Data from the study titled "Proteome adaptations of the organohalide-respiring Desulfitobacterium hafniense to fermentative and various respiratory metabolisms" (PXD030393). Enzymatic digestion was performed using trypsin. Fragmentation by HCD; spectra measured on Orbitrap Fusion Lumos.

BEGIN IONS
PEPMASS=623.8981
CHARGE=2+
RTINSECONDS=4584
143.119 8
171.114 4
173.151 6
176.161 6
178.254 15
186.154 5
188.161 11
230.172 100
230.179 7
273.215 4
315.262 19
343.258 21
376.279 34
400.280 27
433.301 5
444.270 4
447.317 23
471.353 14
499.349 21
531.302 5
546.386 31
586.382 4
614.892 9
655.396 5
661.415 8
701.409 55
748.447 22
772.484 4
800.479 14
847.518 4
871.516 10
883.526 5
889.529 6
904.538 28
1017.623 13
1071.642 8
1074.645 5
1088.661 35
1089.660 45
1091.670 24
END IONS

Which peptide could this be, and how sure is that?
#1 [TMT6plex]-LGVSDVAK[TMT6plex], 99%

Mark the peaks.
143.119 = int(VA-CO) | 171.114 = int(VA) | 230.172 = intact tag | 315.262 = a1 | 343.258 = b1 | 376.279 = y1 | 400.280 = b2 | 447.317 = y2 | 471.353 = a3 | 499.349 = b3 | 546.386 = y3 | 586.382 = b4 | 614.892 = prec-H2O++ | 661.415 = y4 | 701.409 = b5 | 748.447 = y5 | 772.484 = a6 | 800.479 = b6 | 847.518 = y6 | 871.516 = b7 | 904.538 = y7